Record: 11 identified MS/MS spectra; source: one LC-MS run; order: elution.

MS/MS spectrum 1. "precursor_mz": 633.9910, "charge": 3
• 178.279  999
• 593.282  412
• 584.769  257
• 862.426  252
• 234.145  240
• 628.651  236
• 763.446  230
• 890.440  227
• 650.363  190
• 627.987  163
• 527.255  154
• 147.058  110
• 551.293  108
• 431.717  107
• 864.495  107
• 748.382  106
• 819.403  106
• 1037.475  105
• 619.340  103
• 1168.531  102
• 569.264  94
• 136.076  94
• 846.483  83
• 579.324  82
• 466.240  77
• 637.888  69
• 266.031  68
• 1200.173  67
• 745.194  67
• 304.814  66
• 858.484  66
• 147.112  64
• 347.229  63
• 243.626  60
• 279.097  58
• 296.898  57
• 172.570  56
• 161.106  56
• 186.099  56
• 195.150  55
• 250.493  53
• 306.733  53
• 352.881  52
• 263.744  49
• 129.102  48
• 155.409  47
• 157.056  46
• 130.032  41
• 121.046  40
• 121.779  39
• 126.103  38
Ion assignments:
ion	m/z
a2+	129.102
y1+	147.112
y2+	234.145
y3+	347.229
y8++	431.717
b5+	466.240
y10++	569.264
b6+	579.324
y6+	619.340
p-H2O+++	627.987
b7+	650.363
y7+	748.382
b8+	763.446
b9-H2O+	846.483
y8+	862.426
b9+	864.495
Top hit: VGAHTIALTC[+71.0371]NENSAISK 90%

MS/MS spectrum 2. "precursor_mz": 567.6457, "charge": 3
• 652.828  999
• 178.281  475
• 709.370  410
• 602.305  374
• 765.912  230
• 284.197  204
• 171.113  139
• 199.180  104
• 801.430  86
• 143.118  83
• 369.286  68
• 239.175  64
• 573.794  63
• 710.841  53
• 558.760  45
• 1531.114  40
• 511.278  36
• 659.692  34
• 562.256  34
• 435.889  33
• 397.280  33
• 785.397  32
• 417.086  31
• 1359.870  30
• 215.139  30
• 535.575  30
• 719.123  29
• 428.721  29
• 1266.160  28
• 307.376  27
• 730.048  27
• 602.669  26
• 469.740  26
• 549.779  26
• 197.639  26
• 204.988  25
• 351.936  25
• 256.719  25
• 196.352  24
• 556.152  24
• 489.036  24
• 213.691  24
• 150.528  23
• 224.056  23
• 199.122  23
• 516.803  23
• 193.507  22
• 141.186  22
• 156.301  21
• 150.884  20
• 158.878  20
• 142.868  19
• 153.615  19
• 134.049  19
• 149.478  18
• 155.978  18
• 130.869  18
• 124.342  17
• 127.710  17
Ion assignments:
ion	m/z
a2+	143.118
b2+	171.113
int IT	215.139
b3+	284.197
a4+	369.286
b4+	397.280
y12++	573.794
y13++	602.305
y14++	652.828
y15++	709.370
y16++	765.912
y17++	801.430
Top hit: VALITGGAGGIGSAAC[+71.0371]RR 90%

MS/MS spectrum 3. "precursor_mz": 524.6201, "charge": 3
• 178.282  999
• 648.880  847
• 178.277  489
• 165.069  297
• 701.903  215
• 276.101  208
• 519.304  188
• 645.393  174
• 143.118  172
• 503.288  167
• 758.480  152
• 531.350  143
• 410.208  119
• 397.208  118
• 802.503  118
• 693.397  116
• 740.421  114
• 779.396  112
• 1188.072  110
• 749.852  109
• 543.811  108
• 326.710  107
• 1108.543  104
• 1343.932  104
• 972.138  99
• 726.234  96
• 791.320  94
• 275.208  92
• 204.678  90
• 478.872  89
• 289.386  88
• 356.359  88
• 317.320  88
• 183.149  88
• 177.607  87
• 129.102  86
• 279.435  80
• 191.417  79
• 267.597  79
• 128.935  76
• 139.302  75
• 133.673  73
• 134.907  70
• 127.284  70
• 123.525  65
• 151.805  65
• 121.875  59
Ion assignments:
ion	m/z
y1-H2O+	129.102
y2+	275.208
b2+	276.101
int PLAD	397.208
p-CH4SO+++	503.288
y10++	543.811
y5+	645.393
y12++	648.880
y6+	758.480
Top hit: M[Oxidation]QPLADAAIELQKK 90%
Elemental formula: C68H118N18O22S
Intensity explained: 27%
Order not shown by the fragments: M1-Q2, P3-L4, A5-A8, E10-Q12

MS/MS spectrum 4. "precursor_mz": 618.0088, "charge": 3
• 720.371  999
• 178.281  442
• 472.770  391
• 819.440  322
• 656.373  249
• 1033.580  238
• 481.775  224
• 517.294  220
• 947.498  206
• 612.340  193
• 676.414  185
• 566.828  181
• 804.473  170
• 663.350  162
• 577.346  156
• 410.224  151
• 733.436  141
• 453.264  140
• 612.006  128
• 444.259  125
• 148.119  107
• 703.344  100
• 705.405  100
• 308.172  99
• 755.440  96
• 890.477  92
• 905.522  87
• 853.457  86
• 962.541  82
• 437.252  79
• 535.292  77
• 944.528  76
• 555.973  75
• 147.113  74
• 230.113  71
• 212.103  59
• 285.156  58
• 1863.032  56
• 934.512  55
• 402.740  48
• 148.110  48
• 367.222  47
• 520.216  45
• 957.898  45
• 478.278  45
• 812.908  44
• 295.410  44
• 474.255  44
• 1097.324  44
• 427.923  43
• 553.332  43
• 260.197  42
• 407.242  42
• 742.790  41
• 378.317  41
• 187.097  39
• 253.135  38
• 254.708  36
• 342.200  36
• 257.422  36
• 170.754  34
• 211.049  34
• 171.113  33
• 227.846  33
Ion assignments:
ion	m/z
y1+	147.113
b2+	171.113
int GAT-H2O	212.103
int GAT	230.113
y2+	260.197
int VGQ	285.156
b3+	308.172
b8++	367.222
b9++	402.740
b4+	407.242
y7++	410.224
b10-H2O++	444.259
b10++	453.264
b11-H2O++	472.770
y9++	474.255
b5+	478.278
b11++	481.775
b12++	517.294
y4+	535.292
b13++	566.828
b6+	577.346
p-H2O+++	612.006
p-NH3+++	612.340
y6-CH4SO+	656.373
y5+	663.350
b7+	676.414
y6-NH3+	703.344
y6+	720.371
b8+	733.436
y7-CH4SO+	755.440
b9+	804.473
y7+	819.440
b18++	853.457
y8+	890.477
b10+	905.522
b11-H2O+	944.528
y9+	947.498
b11+	962.541
b12+	1033.580
Top hit: GLHVAVVGATGAVGQQM[Oxidation]LK 99%
Elemental formula: C80H138N24O24S
Intensity explained: 78%
Order not shown by the fragments: G1-L2, Q16-M17

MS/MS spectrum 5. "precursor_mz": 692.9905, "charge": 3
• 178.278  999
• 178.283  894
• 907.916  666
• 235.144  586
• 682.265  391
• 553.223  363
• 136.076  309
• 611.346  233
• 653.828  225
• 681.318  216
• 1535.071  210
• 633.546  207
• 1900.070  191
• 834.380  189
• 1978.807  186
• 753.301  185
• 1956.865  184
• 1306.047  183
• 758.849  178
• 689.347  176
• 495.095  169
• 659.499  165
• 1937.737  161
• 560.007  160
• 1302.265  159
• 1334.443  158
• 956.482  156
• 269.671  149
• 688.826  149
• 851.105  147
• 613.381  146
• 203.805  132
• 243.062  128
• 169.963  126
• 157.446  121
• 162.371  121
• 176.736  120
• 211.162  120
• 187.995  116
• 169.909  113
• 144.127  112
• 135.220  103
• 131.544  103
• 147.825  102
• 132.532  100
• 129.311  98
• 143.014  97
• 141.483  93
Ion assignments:
ion	m/z
imm. Y	136.076
a2+	235.144
y4+	553.223
b11-H2O++	653.828
y5+	682.265
b12-H2O++	689.347
y6+	753.301
y14++	834.380
y15++	907.916
Top hit: YVFC[+71.0371]EKPLATTAEGC[+71.0371]M[+15.9949]R 90%

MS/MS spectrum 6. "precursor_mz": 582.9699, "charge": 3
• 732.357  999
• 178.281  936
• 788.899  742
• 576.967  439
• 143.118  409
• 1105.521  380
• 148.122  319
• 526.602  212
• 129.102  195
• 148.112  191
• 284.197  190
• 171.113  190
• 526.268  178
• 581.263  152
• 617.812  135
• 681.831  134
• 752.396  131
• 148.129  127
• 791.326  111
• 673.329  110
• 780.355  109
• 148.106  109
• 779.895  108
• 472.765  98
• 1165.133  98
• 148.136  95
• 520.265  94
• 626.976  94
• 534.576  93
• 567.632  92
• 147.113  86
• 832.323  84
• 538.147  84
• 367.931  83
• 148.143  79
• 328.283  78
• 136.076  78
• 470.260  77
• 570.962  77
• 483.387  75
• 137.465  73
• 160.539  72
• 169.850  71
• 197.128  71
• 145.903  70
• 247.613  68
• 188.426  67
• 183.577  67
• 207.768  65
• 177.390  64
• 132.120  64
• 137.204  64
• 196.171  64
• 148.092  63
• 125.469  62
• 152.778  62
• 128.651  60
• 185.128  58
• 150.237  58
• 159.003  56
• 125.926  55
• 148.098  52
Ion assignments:
ion	m/z
y1-H2O+	129.102
a2+	143.118
y1+	147.113
b2+	171.113
b3+	284.197
y14+++	526.268
y14+++ iso1	526.602
p-H2O+++	576.967
y5+	581.263
y12++	681.831
y13++	732.357
y14-H2O++	779.895
y7+	780.355
y14++	788.899
y10+	1105.521
Top hit: GLLTEKPLDQASESMK 99%
Elemental formula: C74H127N19O27S
Intensity explained: 48%
Order not shown by the fragments: G1-L2, E5-K6, P7-D9, Q10-A11, S12-M15

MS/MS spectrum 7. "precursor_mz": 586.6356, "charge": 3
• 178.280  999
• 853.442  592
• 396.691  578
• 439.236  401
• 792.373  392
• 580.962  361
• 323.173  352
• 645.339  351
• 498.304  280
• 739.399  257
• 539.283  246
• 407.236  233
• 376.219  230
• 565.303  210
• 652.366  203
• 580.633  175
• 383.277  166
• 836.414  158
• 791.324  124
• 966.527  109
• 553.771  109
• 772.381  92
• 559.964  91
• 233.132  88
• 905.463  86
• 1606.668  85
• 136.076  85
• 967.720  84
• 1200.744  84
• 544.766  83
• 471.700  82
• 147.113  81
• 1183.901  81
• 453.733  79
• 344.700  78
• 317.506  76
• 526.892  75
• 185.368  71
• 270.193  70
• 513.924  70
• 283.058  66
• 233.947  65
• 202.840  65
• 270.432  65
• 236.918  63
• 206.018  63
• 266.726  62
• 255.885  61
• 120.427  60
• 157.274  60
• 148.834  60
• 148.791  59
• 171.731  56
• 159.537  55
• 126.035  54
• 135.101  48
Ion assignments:
ion	m/z
imm. Y	136.076
y1+	147.113
b2+	270.193
b5++	323.173
y3+	376.219
b3+	383.277
b6++	396.691
b4+	498.304
y4+	539.283
b9-H2O++	544.766
b9++	553.771
p-CH4SO+++	565.303
p-H2O+++	580.633
p-NH3+++	580.962
b5+	645.339
y5+	652.366
y6+	739.399
b6+	792.373
y7-NH3+	836.414
y7+	853.442
b7+	905.463
y8+	966.527
Top hit: RLLDM[Oxidation]M[Oxidation]INSIYTQK 99%
Elemental formula: C75H128N20O24S2
Intensity explained: 57%
Order not shown by the fragments: R1-L2, T12-Q13

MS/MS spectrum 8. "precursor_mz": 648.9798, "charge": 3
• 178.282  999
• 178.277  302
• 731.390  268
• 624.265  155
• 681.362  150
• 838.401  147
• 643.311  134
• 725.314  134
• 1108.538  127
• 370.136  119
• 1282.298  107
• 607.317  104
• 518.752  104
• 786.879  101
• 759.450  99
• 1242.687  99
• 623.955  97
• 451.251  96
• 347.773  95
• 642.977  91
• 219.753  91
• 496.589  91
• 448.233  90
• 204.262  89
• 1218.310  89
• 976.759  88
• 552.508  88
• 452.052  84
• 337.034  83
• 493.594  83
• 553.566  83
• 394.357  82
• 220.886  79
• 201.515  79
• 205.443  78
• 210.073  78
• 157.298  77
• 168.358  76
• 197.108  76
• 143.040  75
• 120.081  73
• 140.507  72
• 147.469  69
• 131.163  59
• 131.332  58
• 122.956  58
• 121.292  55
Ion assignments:
ion	m/z
imm. F	120.081
b8++	518.752
y5+	624.265
p-H2O+++	642.977
p-NH3+++	643.311
b5+	681.362
y6+	725.314
y7+	838.401
Top hit: FYKIEPEEALTM[Oxidation]TNDK 90%
Elemental formula: C86H133N19O30S
Intensity explained: 18%
Order not shown by the fragments: F1-E5, P6-E8, M12-K16

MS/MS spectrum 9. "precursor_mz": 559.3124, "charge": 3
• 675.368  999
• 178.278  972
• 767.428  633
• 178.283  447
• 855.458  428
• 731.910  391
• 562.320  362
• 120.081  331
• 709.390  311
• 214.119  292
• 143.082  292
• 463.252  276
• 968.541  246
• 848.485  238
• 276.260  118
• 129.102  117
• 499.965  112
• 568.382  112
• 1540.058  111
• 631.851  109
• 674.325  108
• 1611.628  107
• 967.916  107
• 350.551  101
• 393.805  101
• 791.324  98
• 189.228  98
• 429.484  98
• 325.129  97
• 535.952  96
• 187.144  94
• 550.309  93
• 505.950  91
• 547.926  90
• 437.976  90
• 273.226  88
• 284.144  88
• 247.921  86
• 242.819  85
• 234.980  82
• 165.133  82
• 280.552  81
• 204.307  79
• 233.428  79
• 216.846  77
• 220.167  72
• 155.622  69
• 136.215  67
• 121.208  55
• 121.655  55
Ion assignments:
ion	m/z
y1-H2O+	129.102
b2+	143.082
b3+	214.119
y12++	631.851
y13++	675.368
y14++	731.910
y15++	767.428
y8+	848.485
Top hit: AAALSSDVISALSSQKK 90%
Elemental formula: C71H126N20O26
Intensity explained: 32%
Order not shown by the fragments: S6-I9, S10-K17

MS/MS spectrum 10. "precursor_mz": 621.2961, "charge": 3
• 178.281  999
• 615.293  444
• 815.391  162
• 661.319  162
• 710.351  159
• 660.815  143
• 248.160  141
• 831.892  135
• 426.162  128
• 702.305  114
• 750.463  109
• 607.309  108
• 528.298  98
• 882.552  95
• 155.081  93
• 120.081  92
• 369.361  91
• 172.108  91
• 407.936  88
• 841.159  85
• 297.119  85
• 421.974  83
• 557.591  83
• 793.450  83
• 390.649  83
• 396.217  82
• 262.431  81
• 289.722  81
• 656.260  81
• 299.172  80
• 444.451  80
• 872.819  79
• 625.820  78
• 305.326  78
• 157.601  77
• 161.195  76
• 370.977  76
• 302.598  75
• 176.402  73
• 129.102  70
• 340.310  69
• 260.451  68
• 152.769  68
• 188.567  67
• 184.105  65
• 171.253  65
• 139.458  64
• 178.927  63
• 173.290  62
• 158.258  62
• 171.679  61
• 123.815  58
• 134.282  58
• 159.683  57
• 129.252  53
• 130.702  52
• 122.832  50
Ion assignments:
ion	m/z
imm. F	120.081
y1-H2O+	129.102
a2+	172.108
y2+	248.160
b3-NH3+	297.119
b4-NH3+	426.162
p-H2O+++	615.293
y11++	660.815
y11++ iso1	661.319
y6+	702.305
y12++	710.351
y7+	815.391
y14++	831.892
Top hit: QANEVMFNLLDSHDTK 90%
Elemental formula: C79H124N22O28S
Intensity explained: 31%
Order not shown by the fragments: Q1-A2, N3-E4, M6-L9, D11-D14, T15-K16

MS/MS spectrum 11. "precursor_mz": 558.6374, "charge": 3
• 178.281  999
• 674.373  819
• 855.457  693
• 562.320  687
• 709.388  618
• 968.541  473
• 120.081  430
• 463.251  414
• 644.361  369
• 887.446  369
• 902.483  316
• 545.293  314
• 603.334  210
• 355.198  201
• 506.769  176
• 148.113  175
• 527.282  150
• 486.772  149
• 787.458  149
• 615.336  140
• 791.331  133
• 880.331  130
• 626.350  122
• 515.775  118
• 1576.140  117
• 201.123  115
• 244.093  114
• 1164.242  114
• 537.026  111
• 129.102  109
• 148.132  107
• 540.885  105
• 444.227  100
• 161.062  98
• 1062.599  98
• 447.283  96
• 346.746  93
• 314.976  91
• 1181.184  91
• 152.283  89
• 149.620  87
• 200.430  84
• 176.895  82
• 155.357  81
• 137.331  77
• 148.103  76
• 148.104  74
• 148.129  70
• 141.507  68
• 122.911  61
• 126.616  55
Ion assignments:
ion	m/z
y1-H2O+	129.102
b8++	444.227
y9-H2O++	506.769
y9++	515.775
b5-H2O+	527.282
b5+	545.293
y5+	603.334
b6-H2O+	626.350
b6+	644.361
y6+	674.373
y7+	787.458
b8+	887.446
y8+	902.483
Top hit: KVETSVQDIADDLIK 90%
Elemental formula: C72H124N18O27
Intensity explained: 31%
Order not shown by the fragments: K1-S5, D11-K15

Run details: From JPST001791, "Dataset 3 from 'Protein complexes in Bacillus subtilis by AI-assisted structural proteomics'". The sample was sourced from Bacillus subtilis subsp. subtilis str. 168. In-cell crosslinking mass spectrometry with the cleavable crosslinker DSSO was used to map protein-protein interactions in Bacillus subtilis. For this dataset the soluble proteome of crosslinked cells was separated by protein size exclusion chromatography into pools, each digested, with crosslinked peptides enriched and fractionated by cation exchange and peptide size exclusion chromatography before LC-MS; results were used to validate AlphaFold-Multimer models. Experimental condition: strain: 168; material: cells, soluble proteome; treatment: in-cell crosslinking with DSSO; extract: crosslinked peptides enriched by cation exchange and size exclusion chromatography. Enzymatic digestion was performed using trypsin. Data acquired on Orbitrap Fusion Lumos.